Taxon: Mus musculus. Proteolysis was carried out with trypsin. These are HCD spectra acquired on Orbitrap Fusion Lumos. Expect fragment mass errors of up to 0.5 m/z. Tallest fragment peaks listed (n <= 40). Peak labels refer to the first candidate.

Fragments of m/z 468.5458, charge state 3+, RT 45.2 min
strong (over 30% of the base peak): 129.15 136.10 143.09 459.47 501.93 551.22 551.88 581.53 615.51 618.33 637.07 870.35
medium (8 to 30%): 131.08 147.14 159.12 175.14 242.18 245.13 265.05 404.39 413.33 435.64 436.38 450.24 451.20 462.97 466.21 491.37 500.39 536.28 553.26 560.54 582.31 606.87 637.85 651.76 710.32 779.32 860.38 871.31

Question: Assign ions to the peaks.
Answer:
175.14 y1 +R
466.21 y3 +YK
710.32 y5 +ED
870.35 y6 +C(cam)
435.64 y6²⁺
500.39 y7²⁺ +E
242.18 b2 +LQ
551.22 b8²⁺
615.51 b9²⁺ +K
491.37 y7-H2O²⁺
581.53 y4 or y8²⁺
136.10 immonium Y
871.31 y6 isotope

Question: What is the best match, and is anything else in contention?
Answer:
1. LQYEC(cam)EDYKR | 99%

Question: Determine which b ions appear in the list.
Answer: b2, b8 and b9.

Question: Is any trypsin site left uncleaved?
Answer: Total missed: 1 (after K9).

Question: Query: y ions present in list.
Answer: y1, y3, y5, y6 and y7.

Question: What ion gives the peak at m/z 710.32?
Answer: Peak at m/z 710.32, assigned y5: the last 5 residues (EDYKR), charge 1+.